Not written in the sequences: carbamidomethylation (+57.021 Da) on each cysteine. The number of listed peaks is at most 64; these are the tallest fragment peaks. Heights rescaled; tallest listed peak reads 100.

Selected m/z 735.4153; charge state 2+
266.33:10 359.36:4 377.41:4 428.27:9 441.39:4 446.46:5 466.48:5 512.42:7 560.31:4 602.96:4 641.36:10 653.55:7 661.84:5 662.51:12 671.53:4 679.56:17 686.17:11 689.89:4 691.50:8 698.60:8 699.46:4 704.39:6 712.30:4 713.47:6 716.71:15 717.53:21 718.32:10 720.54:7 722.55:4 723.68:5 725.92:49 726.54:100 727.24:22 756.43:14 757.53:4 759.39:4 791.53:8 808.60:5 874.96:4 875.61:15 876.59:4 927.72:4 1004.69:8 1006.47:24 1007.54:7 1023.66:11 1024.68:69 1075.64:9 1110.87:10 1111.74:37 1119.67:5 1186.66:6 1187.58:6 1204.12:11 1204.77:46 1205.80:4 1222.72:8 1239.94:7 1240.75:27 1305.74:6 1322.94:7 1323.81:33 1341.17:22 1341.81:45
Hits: unknown

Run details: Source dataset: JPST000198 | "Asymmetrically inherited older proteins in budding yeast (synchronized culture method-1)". In terms of species, the sample is from Saccharomyces cerevisiae. The sample: material: mother cells; treatment: alpha-factor synchronization; time: one cell cycle after G1 release; fraction: fraction 6. The peptides result from digestion with trypsin. The mass spectrometer used for acquisition was LTQ Orbitrap. Expect fragment mass errors of up to 0.5 m/z.